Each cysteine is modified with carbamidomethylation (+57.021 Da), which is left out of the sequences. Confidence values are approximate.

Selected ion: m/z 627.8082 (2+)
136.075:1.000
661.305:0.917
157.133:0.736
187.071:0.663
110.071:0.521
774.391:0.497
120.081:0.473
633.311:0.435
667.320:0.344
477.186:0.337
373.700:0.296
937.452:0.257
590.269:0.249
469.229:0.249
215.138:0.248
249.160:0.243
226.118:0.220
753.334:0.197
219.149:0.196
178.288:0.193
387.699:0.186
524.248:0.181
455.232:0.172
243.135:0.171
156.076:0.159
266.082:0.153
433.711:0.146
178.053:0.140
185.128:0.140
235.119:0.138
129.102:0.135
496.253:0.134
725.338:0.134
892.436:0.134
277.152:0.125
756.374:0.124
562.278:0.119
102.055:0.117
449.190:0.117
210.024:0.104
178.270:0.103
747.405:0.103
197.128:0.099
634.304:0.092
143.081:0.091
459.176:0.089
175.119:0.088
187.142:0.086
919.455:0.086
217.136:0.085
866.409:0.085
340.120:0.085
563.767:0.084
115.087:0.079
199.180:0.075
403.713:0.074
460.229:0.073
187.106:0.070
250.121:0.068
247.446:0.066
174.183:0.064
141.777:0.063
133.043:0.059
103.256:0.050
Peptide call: ALSDHHIYLEG [95%]
Theoretical neutral mass: 1253.6041 Da
Mass error: -1.8 ppm
Explained intensity: 56%
Backbone bonds with an ion: 5 of 10
From protein: Fructose-bisphosphate aldolase A (ALDOA, P04075)
Location: 216-226
Precursor neutral mass: 1253.602 Da
Order taken from the database: A1-L2, S3-H5, L9-G11
Identified fragments: 102.06 imm(E), 110.07 imm(H), 136.08 imm(Y), 157.13 a2, 185.13 b2, 187.07 y2-H2O, 215.14 int LE-CO, 243.14 int LE, 249.16 int IY-CO, 277.15 int IY, 387.70 b7²⁺, 460.23 b8-H2O²⁺, 469.23 b8²⁺, 477.19 int SDHH, 496.25 a5, 524.25 b5, 633.31 a6, 661.31 b6, 756.37 b7-H2O, 774.39 b7, 937.45 b8

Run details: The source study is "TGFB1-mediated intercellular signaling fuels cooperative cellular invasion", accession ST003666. Organism: Homo sapiens. Experimental condition: material: conditioned medium; strain: leader subpopulation. For digestion, trypsin was used. Data were collected with HCD fragmentation on Thermo Orbitrap Fusion Lumos Tribrid.